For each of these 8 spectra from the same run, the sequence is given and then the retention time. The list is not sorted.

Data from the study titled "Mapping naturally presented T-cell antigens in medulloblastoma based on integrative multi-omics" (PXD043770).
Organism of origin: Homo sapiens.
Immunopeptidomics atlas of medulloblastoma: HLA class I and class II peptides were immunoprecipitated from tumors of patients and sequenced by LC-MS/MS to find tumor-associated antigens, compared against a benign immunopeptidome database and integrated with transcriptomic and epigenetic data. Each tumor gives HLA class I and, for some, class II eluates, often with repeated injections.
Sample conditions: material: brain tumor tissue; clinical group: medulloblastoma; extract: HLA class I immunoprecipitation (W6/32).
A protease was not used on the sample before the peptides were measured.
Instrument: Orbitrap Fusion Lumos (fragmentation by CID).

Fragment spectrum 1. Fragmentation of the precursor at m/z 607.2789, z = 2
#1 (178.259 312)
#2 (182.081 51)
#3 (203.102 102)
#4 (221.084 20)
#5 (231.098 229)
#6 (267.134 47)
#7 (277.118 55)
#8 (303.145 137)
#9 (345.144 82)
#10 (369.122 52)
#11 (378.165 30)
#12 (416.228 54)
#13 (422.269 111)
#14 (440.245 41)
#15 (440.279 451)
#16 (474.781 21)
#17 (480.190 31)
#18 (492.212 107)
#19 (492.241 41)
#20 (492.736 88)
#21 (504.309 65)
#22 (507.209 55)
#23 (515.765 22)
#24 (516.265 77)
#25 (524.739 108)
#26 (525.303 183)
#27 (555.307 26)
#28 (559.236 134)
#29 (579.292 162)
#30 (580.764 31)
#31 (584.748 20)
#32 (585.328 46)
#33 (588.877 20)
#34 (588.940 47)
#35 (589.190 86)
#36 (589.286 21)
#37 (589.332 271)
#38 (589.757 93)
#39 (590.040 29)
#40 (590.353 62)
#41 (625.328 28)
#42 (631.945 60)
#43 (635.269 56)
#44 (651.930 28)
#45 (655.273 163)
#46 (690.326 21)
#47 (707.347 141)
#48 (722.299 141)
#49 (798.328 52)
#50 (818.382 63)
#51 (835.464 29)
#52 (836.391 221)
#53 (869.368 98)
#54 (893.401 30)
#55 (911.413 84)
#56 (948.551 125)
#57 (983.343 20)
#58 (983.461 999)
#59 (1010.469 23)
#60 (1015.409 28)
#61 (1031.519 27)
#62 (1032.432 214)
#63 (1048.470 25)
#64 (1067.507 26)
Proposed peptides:
  TEFEQYLHF | confident, 99%
Peak annotations: y_7 (983.461), b_2 (231.098), y_6 (836.391), y_4 (579.292), y_5 (707.347), y_2 (303.145), b_8^2 (524.739), a_2 (203.102), b_7 (911.413), y_6-H2O (818.382), b_5 (635.269), int EF (277.118), b_4 (507.209), y_3 (416.228), b_6 (798.328), b_3 (378.165), b_7-H2O (893.401), b_8 (1048.470), y_5-NH3 (690.326)
Likely also present: SLNDEYFYY, charge 2, m/z 607.26; its peaks: y_1 (182.081), y_2 (345.144), y_3 (492.212), b_5 (559.236), y_4 (655.273), b_6 (722.299), b_7 (869.368), b_8 (1032.432)
tR = 72.3 min

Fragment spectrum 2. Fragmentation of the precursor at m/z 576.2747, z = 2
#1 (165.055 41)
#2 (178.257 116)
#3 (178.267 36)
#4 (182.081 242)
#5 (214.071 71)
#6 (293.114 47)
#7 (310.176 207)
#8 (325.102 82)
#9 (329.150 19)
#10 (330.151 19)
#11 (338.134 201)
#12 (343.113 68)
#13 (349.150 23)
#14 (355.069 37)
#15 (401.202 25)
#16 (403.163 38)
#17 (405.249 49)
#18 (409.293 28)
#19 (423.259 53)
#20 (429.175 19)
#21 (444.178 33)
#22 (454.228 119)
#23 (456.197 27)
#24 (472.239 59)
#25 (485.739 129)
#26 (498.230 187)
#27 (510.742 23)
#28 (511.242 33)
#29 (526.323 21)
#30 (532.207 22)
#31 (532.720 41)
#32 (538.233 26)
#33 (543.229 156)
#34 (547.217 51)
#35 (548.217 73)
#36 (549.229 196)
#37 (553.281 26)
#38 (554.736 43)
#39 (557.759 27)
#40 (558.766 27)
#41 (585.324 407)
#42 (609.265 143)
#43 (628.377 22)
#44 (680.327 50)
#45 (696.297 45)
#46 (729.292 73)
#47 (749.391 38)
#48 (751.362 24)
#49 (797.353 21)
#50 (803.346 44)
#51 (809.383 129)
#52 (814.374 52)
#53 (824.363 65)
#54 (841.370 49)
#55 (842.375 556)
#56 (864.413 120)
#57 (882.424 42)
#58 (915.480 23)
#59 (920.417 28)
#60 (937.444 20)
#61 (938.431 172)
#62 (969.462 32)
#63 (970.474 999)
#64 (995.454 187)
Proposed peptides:
  GVMDYYLKY | confident, 99%
Peak annotations: b_8 (970.474), b_7 (842.375), y_1 (182.081), y_2 (310.176), y_7^2 (498.230), y_7 (995.454), b_8^2 (485.739), y_6 (864.413), b_5-H2O (548.217), b_6 (729.292), b_7-H2O (824.363), y_3 (423.259), y_3-H2O (405.249), b_4 (403.163), y_5 (749.391)
tR = 65.9 min

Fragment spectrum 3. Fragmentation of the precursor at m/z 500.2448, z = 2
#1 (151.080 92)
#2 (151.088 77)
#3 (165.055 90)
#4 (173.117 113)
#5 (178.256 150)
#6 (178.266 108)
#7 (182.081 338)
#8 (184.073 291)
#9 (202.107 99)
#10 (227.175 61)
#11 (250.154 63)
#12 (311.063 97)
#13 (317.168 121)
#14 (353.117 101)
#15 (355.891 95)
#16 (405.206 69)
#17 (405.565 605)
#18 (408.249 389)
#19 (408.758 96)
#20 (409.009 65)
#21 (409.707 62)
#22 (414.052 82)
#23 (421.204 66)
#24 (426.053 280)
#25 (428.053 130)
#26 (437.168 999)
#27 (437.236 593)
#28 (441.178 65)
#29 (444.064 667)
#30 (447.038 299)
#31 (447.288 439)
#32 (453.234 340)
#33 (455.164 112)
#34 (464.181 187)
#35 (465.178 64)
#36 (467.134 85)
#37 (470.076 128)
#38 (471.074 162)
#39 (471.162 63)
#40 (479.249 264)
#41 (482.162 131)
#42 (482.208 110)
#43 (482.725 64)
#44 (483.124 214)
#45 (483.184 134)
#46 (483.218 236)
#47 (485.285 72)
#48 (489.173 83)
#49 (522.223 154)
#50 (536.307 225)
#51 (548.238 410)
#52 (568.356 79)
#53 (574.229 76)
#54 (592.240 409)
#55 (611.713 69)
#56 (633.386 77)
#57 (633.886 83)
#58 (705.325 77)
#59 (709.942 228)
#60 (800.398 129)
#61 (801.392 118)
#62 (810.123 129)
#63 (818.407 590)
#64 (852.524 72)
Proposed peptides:
  SSMSAQLLY | confident, 99%
Peak annotations: b_8 (818.407), b_6 (592.240), y_3 (408.249), y_1 (182.081), y_4 (536.307), b_5 (464.181), b_8-H2O (800.398), b_7 (705.325), b_6-H2O (574.229)
tR = 60.9 min

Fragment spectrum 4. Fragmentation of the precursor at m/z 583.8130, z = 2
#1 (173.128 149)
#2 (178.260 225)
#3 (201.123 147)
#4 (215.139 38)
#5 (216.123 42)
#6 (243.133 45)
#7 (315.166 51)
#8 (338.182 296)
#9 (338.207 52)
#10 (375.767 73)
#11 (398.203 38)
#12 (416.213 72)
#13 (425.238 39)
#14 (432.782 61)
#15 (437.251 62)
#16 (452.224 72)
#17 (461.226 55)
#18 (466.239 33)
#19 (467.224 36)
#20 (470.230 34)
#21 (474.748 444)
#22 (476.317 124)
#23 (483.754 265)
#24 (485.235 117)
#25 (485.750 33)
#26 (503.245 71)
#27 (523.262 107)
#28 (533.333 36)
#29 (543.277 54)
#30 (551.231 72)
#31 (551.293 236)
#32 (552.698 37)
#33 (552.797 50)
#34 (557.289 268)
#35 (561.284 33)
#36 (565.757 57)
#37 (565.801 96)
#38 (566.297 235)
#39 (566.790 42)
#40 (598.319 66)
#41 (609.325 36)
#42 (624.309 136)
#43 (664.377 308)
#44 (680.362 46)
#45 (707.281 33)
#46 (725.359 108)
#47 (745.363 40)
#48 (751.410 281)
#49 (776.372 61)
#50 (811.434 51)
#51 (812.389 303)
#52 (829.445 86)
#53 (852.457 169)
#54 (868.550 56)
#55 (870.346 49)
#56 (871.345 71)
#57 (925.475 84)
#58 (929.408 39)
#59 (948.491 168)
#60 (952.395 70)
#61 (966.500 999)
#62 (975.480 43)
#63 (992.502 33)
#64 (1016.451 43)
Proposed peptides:
  TVNTSLNVYR | confident, 99%
Peak annotations: y_8 (966.500), y_8-H2O^2 (474.748), y_5 (664.377), y_2 (338.182), y_6 (751.410), y_8^2 (483.754), y_4 (551.293), y_7 (852.457), y_8-H2O (948.491), a_2 (173.128), b_2 (201.123), b_5-H2O (485.235), b_8 (829.445), b_4 (416.213), b_5 (503.245), b_6-H2O (598.319), y_3 (437.251), b_8-H2O (811.434), b_3 (315.166), b_9-NH3 (975.480), b_4-H2O (398.203), b_9 (992.502)
tR = 40.5 min

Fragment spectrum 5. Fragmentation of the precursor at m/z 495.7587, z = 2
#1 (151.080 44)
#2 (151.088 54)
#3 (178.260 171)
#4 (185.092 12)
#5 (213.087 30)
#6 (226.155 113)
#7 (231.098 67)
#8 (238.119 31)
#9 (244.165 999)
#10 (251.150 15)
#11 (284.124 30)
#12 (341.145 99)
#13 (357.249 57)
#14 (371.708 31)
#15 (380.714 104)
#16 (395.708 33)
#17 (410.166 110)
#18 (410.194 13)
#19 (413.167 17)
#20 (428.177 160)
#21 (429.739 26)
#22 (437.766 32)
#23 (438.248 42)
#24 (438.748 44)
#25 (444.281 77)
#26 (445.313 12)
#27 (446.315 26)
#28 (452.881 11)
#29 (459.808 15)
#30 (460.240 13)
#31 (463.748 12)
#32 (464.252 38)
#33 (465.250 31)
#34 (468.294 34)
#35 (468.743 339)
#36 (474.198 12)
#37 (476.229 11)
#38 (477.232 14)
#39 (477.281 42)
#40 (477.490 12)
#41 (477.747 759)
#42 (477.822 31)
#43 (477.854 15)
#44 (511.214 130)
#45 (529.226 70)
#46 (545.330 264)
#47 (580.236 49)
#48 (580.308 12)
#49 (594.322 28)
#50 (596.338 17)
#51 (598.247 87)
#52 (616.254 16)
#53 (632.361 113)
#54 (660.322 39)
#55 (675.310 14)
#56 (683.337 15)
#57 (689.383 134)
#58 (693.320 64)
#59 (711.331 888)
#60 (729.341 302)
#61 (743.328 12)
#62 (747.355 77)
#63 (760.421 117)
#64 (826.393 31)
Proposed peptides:
  ETAGSTSIPK | confident, 99%
Peak annotations: y_2 (244.165), b_8-H2O (729.341), y_5 (545.330), b_5-H2O (428.177), y_7 (689.383), y_8 (760.421), y_2-H2O (226.155), y_6 (632.361), y_8^2 (380.714), b_4-H2O (341.145), y_4 (444.281), b_8 (747.355), b_6-H2O (529.226), b_2 (231.098), y_3 (357.249), y_8-H2O^2 (371.708), b_9-H2O (826.393), b_3-H2O (284.124), b_2-H2O (213.087), b_7-H2O (616.254)
tR = 23.2 min

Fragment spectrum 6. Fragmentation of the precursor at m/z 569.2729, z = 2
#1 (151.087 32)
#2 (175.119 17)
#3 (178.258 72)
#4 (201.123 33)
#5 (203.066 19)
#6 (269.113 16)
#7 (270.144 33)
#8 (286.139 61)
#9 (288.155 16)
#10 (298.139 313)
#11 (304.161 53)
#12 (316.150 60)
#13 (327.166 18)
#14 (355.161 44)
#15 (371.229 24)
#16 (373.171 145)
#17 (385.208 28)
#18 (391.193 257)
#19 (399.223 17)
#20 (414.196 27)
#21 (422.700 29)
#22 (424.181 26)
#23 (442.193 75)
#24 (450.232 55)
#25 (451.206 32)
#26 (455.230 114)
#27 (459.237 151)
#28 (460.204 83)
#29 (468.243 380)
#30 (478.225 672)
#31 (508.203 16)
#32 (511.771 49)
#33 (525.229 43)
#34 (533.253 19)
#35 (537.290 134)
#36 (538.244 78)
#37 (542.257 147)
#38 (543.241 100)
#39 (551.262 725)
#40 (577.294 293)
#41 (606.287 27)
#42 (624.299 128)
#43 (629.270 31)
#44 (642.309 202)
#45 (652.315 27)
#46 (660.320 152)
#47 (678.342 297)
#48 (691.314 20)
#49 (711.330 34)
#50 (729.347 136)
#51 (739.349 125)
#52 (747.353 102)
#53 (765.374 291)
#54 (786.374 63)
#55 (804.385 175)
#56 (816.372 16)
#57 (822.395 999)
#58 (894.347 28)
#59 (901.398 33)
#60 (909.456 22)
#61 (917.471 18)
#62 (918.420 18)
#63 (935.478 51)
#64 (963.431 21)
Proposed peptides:
  DSIGSTVSSER | confident, 99%
Peak annotations: y_8 (822.395), y_4 (478.225), y_9^2 (468.243), b_3-H2O (298.139), y_6 (678.342), y_5 (577.294), y_7 (765.374), y_3 (391.193), b_7-H2O (642.309), y_8-H2O (804.385), b_7 (660.320), y_9-H2O^2 (459.237), b_4 (373.171), b_8-H2O (729.347), b_8 (747.353), b_6-H2O (543.241), b_5 (460.204), b_5-H2O (442.193), b_3 (316.150), y_2 (304.161), y_9 (935.478), b_4-H2O (355.161), int SI (201.123), b_10 (963.431), b_2 (203.066), y_9-H2O (917.471), y_1 (175.119), b_9-H2O (816.372), a_3 (288.155)
tR = 30.0 min

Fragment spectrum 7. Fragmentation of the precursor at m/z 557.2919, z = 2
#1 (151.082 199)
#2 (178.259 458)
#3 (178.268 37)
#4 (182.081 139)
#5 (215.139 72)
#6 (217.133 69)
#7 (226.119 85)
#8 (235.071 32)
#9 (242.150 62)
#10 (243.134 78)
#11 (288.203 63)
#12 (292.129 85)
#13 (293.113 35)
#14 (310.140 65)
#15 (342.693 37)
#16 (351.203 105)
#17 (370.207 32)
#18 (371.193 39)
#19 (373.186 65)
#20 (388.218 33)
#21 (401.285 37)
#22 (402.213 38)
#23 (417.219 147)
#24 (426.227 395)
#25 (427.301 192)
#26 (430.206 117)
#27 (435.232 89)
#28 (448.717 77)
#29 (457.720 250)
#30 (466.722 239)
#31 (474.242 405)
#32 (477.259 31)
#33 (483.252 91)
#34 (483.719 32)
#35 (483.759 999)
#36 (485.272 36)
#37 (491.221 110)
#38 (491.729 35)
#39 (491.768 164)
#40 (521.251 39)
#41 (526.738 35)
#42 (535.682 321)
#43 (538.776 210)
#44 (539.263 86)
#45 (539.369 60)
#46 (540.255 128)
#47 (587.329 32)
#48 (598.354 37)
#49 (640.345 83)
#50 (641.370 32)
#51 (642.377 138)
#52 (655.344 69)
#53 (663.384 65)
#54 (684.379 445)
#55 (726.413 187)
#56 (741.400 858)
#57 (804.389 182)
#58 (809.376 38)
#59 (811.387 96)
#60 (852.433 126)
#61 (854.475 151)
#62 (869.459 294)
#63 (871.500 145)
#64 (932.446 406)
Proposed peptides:
  FPQGPIGGANR | confident, 99%
Peak annotations: y_10^2 (483.759), y_8 (741.400), y_7 (684.379), y_5 (474.242), y_9 (869.459), y_4 (417.219), y_9-NH3 (852.433), b_4 (430.206), y_9^2 (435.232), b_6 (640.345), a_2 (217.133), b_3 (373.186), a_4 (402.213), y_7^2 (342.693), y_6 (587.329)
tR = 38.6 min

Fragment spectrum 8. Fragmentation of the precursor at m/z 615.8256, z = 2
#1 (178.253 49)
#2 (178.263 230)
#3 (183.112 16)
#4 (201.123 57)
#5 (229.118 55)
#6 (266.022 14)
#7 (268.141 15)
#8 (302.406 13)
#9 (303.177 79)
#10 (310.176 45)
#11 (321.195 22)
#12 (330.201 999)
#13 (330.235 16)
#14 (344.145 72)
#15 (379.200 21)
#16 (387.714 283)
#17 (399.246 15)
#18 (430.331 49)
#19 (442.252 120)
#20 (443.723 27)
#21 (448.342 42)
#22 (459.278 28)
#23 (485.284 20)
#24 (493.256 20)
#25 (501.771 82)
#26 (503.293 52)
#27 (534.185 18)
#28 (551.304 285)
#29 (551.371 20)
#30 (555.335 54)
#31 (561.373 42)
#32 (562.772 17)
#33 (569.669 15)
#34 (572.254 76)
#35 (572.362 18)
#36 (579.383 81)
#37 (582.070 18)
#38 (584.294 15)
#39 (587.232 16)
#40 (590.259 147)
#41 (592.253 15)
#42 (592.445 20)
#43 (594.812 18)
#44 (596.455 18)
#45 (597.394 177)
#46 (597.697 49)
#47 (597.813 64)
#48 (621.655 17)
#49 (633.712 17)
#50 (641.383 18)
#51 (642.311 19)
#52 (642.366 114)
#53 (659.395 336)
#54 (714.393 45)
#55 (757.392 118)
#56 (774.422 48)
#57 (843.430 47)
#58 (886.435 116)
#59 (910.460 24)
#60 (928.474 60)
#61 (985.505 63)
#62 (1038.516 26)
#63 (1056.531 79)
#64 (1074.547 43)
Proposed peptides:
  EVVEDSLRQR | confident, 99%
Peak annotations: y_5^2 (330.201), y_5 (659.395), y_9^2 (551.304), y_6^2 (387.714), y_3-NH3 (442.252), y_6-NH3 (757.392), y_7-NH3 (886.435), y_5-NH3 (642.366), y_8^2 (501.771), y_2 (303.177), b_9 (1056.531), b_5 (572.254), int VED (344.145), y_8-NH3 (985.505), b_8 (928.474), a_2 (201.123), b_2 (229.118), y_4-NH3 (555.335), y_6 (774.422), b_3-H2O (310.176), y_3 (459.278), y_7-NH3^2 (443.723), b_9-H2O (1038.516), b_8-H2O (910.460), y_5-H2O^2 (321.195), y_6-NH3^2 (379.200), y_8-NH3^2 (493.256), int SLRQ (485.284), y_4 (572.362), y_5-H2O (641.383)
tR = 26.7 min